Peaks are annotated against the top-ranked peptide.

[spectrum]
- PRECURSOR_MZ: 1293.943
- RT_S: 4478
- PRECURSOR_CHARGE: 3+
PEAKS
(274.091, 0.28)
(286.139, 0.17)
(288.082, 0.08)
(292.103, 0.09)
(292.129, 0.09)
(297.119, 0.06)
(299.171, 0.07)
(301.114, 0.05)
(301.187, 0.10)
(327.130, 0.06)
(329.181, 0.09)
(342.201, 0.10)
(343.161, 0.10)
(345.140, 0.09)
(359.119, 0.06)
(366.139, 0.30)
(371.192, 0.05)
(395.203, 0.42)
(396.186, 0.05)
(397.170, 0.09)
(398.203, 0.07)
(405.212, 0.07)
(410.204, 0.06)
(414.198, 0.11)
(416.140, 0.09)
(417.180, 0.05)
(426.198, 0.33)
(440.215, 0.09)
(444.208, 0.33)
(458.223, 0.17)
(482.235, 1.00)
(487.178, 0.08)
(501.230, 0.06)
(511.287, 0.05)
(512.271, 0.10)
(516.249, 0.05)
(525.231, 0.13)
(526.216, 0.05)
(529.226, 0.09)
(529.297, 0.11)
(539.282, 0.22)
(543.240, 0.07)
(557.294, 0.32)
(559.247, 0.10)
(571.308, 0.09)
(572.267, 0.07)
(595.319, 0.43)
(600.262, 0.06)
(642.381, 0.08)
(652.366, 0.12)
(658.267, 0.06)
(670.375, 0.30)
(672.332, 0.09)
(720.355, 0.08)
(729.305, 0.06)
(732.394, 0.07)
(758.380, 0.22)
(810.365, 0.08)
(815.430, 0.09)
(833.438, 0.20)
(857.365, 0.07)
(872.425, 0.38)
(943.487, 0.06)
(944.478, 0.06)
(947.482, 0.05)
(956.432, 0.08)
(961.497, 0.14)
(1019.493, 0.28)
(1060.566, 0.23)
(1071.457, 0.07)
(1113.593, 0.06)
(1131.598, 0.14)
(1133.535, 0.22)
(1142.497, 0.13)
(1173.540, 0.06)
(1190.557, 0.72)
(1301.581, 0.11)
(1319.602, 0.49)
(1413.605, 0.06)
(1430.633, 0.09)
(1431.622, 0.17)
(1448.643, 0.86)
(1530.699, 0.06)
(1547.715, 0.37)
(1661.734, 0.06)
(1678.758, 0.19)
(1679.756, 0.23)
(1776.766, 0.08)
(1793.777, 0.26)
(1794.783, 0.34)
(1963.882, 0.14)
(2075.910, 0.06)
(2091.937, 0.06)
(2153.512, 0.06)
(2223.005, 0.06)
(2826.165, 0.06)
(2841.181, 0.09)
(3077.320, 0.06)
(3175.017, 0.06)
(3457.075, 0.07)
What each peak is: int(AVD) = 286.14 | int(DGD) = 288.08 | int(YQ) = 292.13 | int(QVA) = 299.17 | int(GDQ) = 301.11 | a4 = 301.19 | b4 = 329.18 | int(DIL) = 342.20 | int(GAVD) = 343.16 | int(ADGD) = 359.12 | int(QIE) = 371.19 | y3 = 395.20 | int(LYQ) = 405.21 | int(QVAD) = 414.20 | int(DGDQ) = 416.14 | int(GLDM) = 417.18 | b5-H2O = 426.20 | b5 = 444.21 | y4 = 482.24 | a6 = 529.30 | b6-H2O = 539.28 | b6 = 557.29 | y5 = 595.32 | a7 = 642.38 | b7-H2O = 652.37 | b7 = 670.38 | y6 = 758.38 | b8-H2O = 815.43 | b8 = 833.44 | y7 = 872.43 | b9-H2O = 943.49 | b9-NH3 = 944.48 | b9 = 961.50 | y8 = 1019.49 | b10 = 1060.57 | b11-H2O = 1113.59 | b11 = 1131.60 | y9 = 1133.54 | y10-NH3 = 1173.54 | y10 = 1190.56 | y11-H2O = 1301.58 | y11 = 1319.60 | y12-H2O = 1430.63 | y12-NH3 = 1431.62 | y12 = 1448.64 | y13 = 1547.72 | y14-NH3 = 1661.73 | y14 = 1678.76 | y14 isotope = 1679.76 | y15-NH3 = 1776.77 | y15 = 1793.78 | y15 isotope = 1794.78 | y17 = 1963.88 | y18 = 2091.94
Leading candidate: TGAVDILYQVADGDQIEQGLDMVEEGNFNYLSYGR
Certainty: 0.99
Also possible: none close
PTMs: none; Molecular formula: C169H255N43O60S; Protein's organism: Roseburia intestinalis; Precursor neutral mass: 3878.807 Da; Stretches of unproven order: T1-V4, D12-E17, G19-L20, Y33-R35

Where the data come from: Source species: Roseburia intestinalis L1-82. Sample details: strain: L1-82; genome: PRJNA30005; medium: YCFA with 0.5% glucose; time: mid-exponential phase. Protein cleavage by trypsin. Instrument used: Q Exactive. Fragmentation used: HCD.